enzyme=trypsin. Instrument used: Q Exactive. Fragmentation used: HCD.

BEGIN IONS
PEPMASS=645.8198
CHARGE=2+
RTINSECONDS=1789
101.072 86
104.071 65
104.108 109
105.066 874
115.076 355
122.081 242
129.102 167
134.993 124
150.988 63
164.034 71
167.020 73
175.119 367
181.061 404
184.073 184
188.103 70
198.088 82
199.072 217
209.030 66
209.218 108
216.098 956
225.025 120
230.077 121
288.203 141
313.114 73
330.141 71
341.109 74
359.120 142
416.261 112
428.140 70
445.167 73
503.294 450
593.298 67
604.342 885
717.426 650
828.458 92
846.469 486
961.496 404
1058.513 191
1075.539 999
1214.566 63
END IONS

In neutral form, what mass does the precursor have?
From (m/z − 1.00728) × 2 we get 1289.625 Da.

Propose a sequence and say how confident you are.
SQNDELTSQLR 0.99

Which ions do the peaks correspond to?
m/z 1075.54: y_9
m/z 216.10: b_2
m/z 604.34: y_5
m/z 717.43: y_6
m/z 846.47: y_7
m/z 503.29: y_4
m/z 961.50: y_8
m/z 175.12: y_1
m/z 199.07: b_2-17
m/z 1058.51: y_9-17
m/z 359.12: int NDE
m/z 288.20: y_2
m/z 230.08: int ND
m/z 416.26: y_3
m/z 828.46: y_7-18
m/z 101.07: immonium Q
m/z 198.09: b_2-18
m/z 341.11: int NDE-18
m/z 313.11: b_3-17
m/z 445.17: b_4
m/z 330.14: b_3
m/z 188.10: a_2
m/z 428.14: b_4-17
m/z 593.30: y_10-18^2

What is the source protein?
Paramyosin (A0A1I8H9N2), residues 1338 to 1348; it is shared, with other genes numbering 3.

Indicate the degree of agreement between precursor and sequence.
m/z (calc) = 645.8179; error = +3.0 ppm.

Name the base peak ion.
The ion observed at m/z 1075.539 is y_9. It represents the last 9 residues (NDELTSQLR), charge 1+.